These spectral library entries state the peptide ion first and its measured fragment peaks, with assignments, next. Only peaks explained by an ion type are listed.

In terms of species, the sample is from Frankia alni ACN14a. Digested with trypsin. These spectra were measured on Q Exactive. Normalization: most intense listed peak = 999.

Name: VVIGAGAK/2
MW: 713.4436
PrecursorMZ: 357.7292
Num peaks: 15
72.082 999 Imm-V
84.081 83 Imm-K-NH3
86.097 425 Imm-L/I
129.102 107 y(1)-H2O
130.087 22 y(1)-NH3
147.113 44 y(1)
171.149 733 a(2)
185.165 131 VI-CO internal
199.144 187 b(2)
201.123 35 y(2)-NH3
213.160 38 VI internal
257.161 57 y(3)-H2O
403.230 111 y(5)
516.315 617 y(6)
615.383 142 y(7)
Reliability: 95%

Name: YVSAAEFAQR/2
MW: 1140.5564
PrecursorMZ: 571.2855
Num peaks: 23
120.081 37 Imm-F
131.082 44 SA-CO internal
136.076 905 Imm-Y
158.092 32 y(1)-NH3
159.076 60 SA internal
169.097 46 VS-H2O internal
175.119 254 y(1)
187.107 35 VS internal
201.086 40 AE internal
230.114 39 SAA internal
235.144 999 a(2)
263.139 224 b(2)
332.161 59 b(3)-H2O
350.169 41 b(3)
357.186 33 y(3)-NH3
374.215 60 y(3)
521.283 150 y(4)
650.326 115 y(5)
721.363 219 y(6)
792.401 133 y(7)
862.400 51 y(8)-NH3
879.432 970 y(8)
978.496 50 y(9)
Reliability: 99%

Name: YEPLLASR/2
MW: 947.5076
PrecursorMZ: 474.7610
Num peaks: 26
70.066 530 Imm-P
84.045 35 Imm-E-H2O
86.097 412 Imm-L/I
102.056 87 Imm-E
112.087 64 Imm-R-NH3
136.076 984 Imm-Y
157.134 71 LA-CO internal
158.092 41 y(1)-NH3
159.076 27 AS internal
175.119 335 y(1)
183.149 461 PL-CO internal
185.129 81 LA internal
211.144 314 PL internal
245.125 34 y(2)-NH3
262.151 54 y(2)
265.118 732 a(2)
293.113 239 b(2)
324.227 67 PLL internal
328.708 550 y(6)²⁺
333.188 200 y(3)
395.266 27 PLLA internal
446.273 588 y(4)
559.357 275 y(5)
638.399 26 y(6)-H2O
639.386 45 y(6)-NH3
656.410 999 y(6)
Reliability: 99%

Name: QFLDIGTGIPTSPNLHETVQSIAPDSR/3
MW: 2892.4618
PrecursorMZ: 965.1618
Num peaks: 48
201.123 57 TV internal
229.118 103 LD internal
248.139 205 a(2)
258.124 56 b(2)-H2O
262.151 479 y(2)
276.134 167 b(2)
329.182 39 TVQ internal
372.192 132 b(3)-NH3
376.187 57 FLD internal
389.219 119 b(3)
474.231 202 y(4)
486.235 210 b(4)-H2O
487.220 251 b(4)-NH3
504.246 165 b(4)
545.268 224 y(5)
599.321 42 b(5)-H2O
600.305 85 b(5)-NH3
610.319 48 PTSPNL internal
617.330 53 b(5)
657.322 46 b(6)-NH3
658.348 57 y(6)
670.341 46 y(12)²⁺
745.385 118 y(7)
814.412 67 b(8)-H2O
832.424 236 b(8)
873.444 156 y(8)
875.941 107 y(16)²⁺
876.437 129 y(16)²⁺ iso1
927.493 114 b(9)-H2O
945.499 43 b(9)
959.165 52 parent-H2O³⁺
959.490 104 parent-NH3³⁺
972.511 80 y(9)
974.992 999 y(18)²⁺
1031.533 65 y(19)²⁺
1060.044 105 y(20)²⁺
1073.561 187 y(10)
1110.571 70 y(21)²⁺
1130.080 49 y(22)-H2O²⁺
1130.574 77 y(22)-NH3²⁺
1139.086 250 y(22)²⁺
1195.622 74 y(23)²⁺
1202.603 208 y(11)
1253.137 56 y(24)²⁺
1309.672 47 y(25)²⁺
1339.662 224 y(12)
1663.841 147 y(15)
1948.986 199 y(18)
Reliability: 99%

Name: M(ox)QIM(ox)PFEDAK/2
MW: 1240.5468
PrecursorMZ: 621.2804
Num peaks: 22
86.097 305 Imm-L/I
101.072 178 Imm-Q
120.081 206 Imm-F
129.102 999 y(1)-H2O
130.087 148 y(1)-NH3
147.113 349 y(1)
200.140 141 y(2)-H2O
212.103 209 b(2)-CH4SO
218.150 549 y(2)
259.075 215 b(2)-NH3
276.102 586 b(2)
325.188 174 b(3)-CH4SO
333.177 190 y(3)
372.156 108 b(3)-NH3
374.171 98 PFE internal
389.185 526 b(3)
462.218 120 y(4)
489.198 253 PFED internal
609.286 96 y(5)
706.341 934 y(6)
789.378 351 y(7)-CH4SO
902.461 154 y(8)-CH4SO
Reliability: 99%